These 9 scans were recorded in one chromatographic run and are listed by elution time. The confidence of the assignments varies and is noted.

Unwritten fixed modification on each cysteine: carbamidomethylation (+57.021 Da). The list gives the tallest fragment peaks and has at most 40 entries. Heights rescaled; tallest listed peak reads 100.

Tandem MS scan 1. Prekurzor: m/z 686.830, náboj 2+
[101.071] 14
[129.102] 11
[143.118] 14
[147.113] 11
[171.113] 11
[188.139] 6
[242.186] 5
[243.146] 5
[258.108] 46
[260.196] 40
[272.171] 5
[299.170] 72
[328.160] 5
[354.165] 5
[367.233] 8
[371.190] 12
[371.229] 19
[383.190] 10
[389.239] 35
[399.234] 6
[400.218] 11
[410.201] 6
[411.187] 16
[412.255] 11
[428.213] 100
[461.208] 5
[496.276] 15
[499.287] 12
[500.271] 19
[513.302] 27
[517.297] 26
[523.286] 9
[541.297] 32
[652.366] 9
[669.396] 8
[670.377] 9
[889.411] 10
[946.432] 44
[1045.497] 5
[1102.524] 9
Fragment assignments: 461.208 -> y5, 889.411 -> y11, 946.432 -> y12, 1045.497 -> y13, 1102.524 -> y14, 328.160 -> b5
Proposed peptides:
1. GGGVGVGGGGTGVGGGDR (90%)
Modified residues: none
Monoisotopic mass: 1371.6491 Da
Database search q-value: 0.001

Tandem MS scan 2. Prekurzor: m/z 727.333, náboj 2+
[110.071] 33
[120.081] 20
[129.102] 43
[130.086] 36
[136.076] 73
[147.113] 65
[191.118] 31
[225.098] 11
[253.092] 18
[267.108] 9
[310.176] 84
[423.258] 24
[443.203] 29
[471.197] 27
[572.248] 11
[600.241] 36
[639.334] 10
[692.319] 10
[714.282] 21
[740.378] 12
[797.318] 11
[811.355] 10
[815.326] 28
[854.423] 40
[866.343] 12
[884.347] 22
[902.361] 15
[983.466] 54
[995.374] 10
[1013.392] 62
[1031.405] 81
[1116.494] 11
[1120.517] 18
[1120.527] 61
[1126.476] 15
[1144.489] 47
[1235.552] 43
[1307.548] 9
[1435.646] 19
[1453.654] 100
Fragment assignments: 147.113 -> y1, 310.176 -> y2, 423.258 -> y3, 639.334 -> y5, 740.378 -> y6, 854.423 -> y7, 983.466 -> y8, 1120.527 -> y9, 1235.552 -> y10, 471.197 -> b4, 600.241 -> b5, 714.282 -> b6, 815.326 -> b7, 902.361 -> b8, 1031.405 -> b9, 1144.489 -> b10, 1307.548 -> b11, 129.102 -> y1-H2O, 130.086 -> y1-NH3, 797.318 -> b7-H2O, 884.347 -> b8-H2O, 1013.392 -> b9-H2O, 1126.476 -> b10-H2O, 191.118 -> a2, 443.203 -> a4, 572.248 -> a5, 1116.494 -> a10, 1453.654 -> prec, 225.098 -> DH-CO internal, 253.092 -> DH internal, 267.108 -> HE internal, 110.071 -> immonium H, 120.081 -> immonium F, 136.076 -> immonium Y
Proposed peptides:
1. AFDHENTSELYK (99%)
Modified residues: none
Monoisotopic mass: 1452.6521 Da
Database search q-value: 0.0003

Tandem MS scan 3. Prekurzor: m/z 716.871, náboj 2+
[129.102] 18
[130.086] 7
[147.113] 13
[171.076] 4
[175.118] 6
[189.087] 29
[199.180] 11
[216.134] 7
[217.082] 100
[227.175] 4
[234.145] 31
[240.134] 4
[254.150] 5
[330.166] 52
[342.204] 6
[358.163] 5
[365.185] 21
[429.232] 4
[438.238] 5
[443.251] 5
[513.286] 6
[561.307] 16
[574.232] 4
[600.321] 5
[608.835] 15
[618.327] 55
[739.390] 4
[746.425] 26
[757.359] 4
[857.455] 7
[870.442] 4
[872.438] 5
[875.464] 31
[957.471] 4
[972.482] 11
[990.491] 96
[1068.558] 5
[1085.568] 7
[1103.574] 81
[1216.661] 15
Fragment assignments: 147.113 -> y1, 234.145 -> y2, 365.185 -> y3, 561.307 -> y5, 618.327 -> y6, 746.425 -> y7, 875.464 -> y8, 438.238 -> y8(2+), 990.491 -> y9, 1103.574 -> y10, 1216.661 -> y11, 608.835 -> y11(2+), 217.082 -> b2, 330.166 -> b3, 443.251 -> b4, 872.438 -> b8, 1068.558 -> b10, 129.102 -> y1-H2O, 130.086 -> y1-NH3, 216.134 -> y2-H2O, 600.321 -> y6-H2O, 857.455 -> y8-H2O, 429.232 -> y8-H2O(2+), 972.482 -> y9-H2O, 1085.568 -> y10-H2O, 189.087 -> a2, 199.180 -> II-CO internal, 227.175 -> II internal, 254.150 -> GPV internal, 342.204 -> IID internal, 358.163 -> IDE internal
Proposed peptides:
1. SEIIDEKGPVMSK (99%)
Modified residues: none
Monoisotopic mass: 1431.7279 Da
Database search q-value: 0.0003

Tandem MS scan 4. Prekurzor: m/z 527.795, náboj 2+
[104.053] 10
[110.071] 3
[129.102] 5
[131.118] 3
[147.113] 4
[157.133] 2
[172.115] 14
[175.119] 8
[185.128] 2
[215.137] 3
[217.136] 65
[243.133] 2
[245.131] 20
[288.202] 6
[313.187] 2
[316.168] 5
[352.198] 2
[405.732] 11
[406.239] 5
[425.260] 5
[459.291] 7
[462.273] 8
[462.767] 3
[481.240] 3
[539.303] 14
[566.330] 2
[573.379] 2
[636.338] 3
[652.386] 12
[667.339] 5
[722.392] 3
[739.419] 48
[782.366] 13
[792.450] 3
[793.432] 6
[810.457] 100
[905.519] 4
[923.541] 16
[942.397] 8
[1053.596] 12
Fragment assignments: 175.119 -> y1, 288.202 -> y2, 425.260 -> y3, 539.303 -> y4, 652.386 -> y5, 739.419 -> y6, 810.457 -> y7, 405.732 -> y7(2+), 923.541 -> y8, 462.273 -> y8(2+), 245.131 -> b2, 316.168 -> b3, 722.392 -> y6-NH3, 792.450 -> y7-H2O, 793.432 -> y7-NH3, 217.136 -> a2, 157.133 -> LA-CO internal, 185.128 -> LA internal, 104.053 -> immonium M, 110.071 -> immonium H
Proposed peptides:
1. MLASLNHIR (99%)
Modified residues: none
Monoisotopic mass: 1053.5753 Da
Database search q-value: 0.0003

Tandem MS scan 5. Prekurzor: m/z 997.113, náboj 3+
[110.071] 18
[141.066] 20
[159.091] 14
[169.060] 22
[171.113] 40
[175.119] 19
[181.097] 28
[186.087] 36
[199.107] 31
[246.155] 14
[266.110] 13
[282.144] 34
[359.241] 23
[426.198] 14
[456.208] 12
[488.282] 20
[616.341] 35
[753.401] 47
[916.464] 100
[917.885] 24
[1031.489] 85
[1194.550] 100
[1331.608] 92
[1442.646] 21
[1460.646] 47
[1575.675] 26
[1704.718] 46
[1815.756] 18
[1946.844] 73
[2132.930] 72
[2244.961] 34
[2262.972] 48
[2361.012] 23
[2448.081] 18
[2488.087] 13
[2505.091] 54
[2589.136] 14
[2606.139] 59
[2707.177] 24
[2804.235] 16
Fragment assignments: 175.119 -> y1, 246.155 -> y2, 359.241 -> y3, 488.282 -> y4, 616.341 -> y5, 753.401 -> y6, 916.464 -> y7, 1031.489 -> y8, 1194.550 -> y9, 1331.608 -> y10, 1460.646 -> y11, 1575.675 -> y12, 1704.718 -> y13, 1946.844 -> y15, 2132.930 -> y16, 2361.012 -> y18, 2448.081 -> y19, 2505.091 -> y20, 2606.139 -> y21, 2707.177 -> y22, 2804.235 -> y23, 186.087 -> b2, 1442.646 -> y11-H2O, 1815.756 -> y14-H2O, 2244.961 -> y17-NH3, 2488.087 -> y20-NH3, 2589.136 -> y21-NH3, 169.060 -> b2-NH3, 266.110 -> b3-NH3, 171.113 -> PT-CO internal, 181.097 -> PT-H2O internal, 199.107 -> PT internal, 110.071 -> immonium H, 159.091 -> immonium W
Proposed peptides:
1. ANPTTGSVEWLEEDEHYDYHQEIAR (99%)
Modified residues: none
Monoisotopic mass: 2988.3162 Da
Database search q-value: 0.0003

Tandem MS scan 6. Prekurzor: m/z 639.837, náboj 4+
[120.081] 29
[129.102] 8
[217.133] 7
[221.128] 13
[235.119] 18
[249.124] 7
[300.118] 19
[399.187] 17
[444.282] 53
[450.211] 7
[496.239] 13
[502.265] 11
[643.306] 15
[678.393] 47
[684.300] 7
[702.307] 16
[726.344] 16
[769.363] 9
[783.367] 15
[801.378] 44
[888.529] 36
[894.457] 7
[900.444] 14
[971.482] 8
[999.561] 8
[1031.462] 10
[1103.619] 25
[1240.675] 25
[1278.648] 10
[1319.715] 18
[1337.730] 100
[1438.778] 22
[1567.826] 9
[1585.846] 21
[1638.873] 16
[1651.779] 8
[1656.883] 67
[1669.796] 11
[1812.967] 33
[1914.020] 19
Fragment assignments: 444.282 -> y4, 678.393 -> y6, 888.529 -> y8, 1103.619 -> y10, 1240.675 -> y11, 1337.730 -> y12, 1438.778 -> y13, 1585.846 -> y14, 1656.883 -> y15, 1812.967 -> y17, 1914.020 -> y18, 399.187 -> b4, 496.239 -> b5, 643.306 -> b6, 801.378 -> b8, 900.444 -> b9, 971.482 -> b10, 129.102 -> y1-H2O, 999.561 -> y9-NH3, 1319.715 -> y12-H2O, 1567.826 -> y14-H2O, 1638.873 -> y15-H2O, 726.344 -> b7-H2O, 783.367 -> b8-H2O, 1651.779 -> b16-NH3, 221.128 -> FT-CO internal, 235.119 -> PH internal, 249.124 -> FT internal, 300.118 -> PSD internal, 450.211 -> PHSQ internal, 502.265 -> PFTGV internal, 120.081 -> immonium F
Proposed peptides:
1. VPSDPFTGVAFTPHSQPLPHPSLK (95%)
Modified residues: none
Monoisotopic mass: 2555.3173 Da
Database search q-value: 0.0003

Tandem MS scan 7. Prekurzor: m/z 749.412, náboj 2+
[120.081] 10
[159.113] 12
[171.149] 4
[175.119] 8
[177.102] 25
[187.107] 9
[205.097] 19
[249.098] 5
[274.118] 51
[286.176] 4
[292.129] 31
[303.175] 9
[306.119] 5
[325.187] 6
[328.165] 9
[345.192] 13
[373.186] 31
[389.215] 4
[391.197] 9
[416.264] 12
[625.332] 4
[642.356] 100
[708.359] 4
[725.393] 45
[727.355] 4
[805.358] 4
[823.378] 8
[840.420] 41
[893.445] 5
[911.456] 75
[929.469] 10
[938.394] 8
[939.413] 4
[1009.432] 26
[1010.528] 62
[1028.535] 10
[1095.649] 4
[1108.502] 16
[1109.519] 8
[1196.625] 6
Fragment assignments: 389.215 -> y4, 1095.649 -> y11, 249.098 -> b2, 306.119 -> b3, 727.355 -> b7
Proposed peptides:
1. [Gln->pyro-Glu]-QHGPPNIVVAIAGNK (90%)
Modified residues: cyclisation to pyroglutamate on the N-terminus
Monoisotopic mass: 1496.8100 Da
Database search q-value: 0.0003

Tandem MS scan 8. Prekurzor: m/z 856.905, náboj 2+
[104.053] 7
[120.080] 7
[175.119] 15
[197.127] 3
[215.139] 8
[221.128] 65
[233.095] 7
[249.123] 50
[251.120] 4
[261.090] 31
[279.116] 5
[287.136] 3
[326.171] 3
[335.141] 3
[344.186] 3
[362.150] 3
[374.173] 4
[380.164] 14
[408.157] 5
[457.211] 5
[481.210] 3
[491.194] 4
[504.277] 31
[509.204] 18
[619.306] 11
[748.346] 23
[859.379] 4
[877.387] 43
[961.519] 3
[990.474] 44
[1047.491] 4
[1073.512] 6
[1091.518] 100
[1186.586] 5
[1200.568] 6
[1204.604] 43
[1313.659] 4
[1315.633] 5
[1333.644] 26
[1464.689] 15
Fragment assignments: 175.119 -> y1, 504.277 -> y4, 619.306 -> y5, 748.346 -> y6, 877.387 -> y7, 990.474 -> y8, 1091.518 -> y9, 1204.604 -> y10, 1333.644 -> y11, 1464.689 -> y12, 249.123 -> b2, 380.164 -> b3, 509.204 -> b4, 287.136 -> y2-NH3, 859.379 -> y7-H2O, 1073.512 -> y9-H2O, 1186.586 -> y10-H2O, 1315.633 -> y11-H2O, 362.150 -> b3-H2O, 491.194 -> b4-H2O, 221.128 -> a2, 481.210 -> a4, 197.127 -> IT-H2O internal, 215.139 -> IT internal, 233.095 -> ME-CO internal, 251.120 -> FM-CO internal, 261.090 -> ME internal, 279.116 -> FM internal, 374.173 -> MEI internal, 408.157 -> FME internal, 104.053 -> immonium M, 120.080 -> immonium F
Proposed peptides:
1. TFMEITLEEDSIER (70%)
2. TFMEITLEEDSLER (30%)
Mass alone cannot separate the I and L versions.

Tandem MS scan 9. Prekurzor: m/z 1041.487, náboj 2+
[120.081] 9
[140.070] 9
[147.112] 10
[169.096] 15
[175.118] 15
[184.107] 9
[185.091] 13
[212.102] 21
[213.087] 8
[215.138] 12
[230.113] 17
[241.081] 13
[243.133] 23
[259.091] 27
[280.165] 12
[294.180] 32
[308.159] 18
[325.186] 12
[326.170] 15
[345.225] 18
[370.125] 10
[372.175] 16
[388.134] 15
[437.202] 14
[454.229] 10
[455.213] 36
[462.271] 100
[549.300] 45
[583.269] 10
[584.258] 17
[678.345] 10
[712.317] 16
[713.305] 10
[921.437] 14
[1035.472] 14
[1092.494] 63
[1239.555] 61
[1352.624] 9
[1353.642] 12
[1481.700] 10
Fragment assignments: 147.112 -> y1, 294.180 -> y2, 462.271 -> y4, 549.300 -> y5, 678.345 -> y6, 921.437 -> y8, 1035.472 -> y9, 1092.494 -> y10, 1239.555 -> y11, 1352.624 -> y12, 1481.700 -> y13, 230.113 -> b2, 212.102 -> b2-H2O, 213.087 -> b2-NH3, 325.186 -> b3-H2O, 326.170 -> b3-NH3, 454.229 -> b4-H2O, 455.213 -> b4-NH3, 583.269 -> b5-H2O, 584.258 -> b5-NH3, 712.317 -> b6-H2O, 713.305 -> b6-NH3, 169.096 -> PA internal, 185.091 -> SP internal, 215.138 -> TL internal, 241.081 -> EE-H2O internal, 243.133 -> LE internal, 259.091 -> EE internal, 370.125 -> EEE-H2O internal, 372.175 -> LEE internal, 388.134 -> EEE internal, 120.081 -> immonium F
Proposed peptides:
1. QTLEEELFGNNEESPAFK (99%)
Modified residues: none
Monoisotopic mass: 2080.9589 Da
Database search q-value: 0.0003

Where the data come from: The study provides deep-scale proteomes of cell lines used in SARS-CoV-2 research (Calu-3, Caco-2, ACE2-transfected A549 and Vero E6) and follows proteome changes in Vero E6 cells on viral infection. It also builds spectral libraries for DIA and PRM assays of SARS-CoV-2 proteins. The digesting enzyme was trypsin. The mass spectrometer was Orbitrap Fusion Lumos.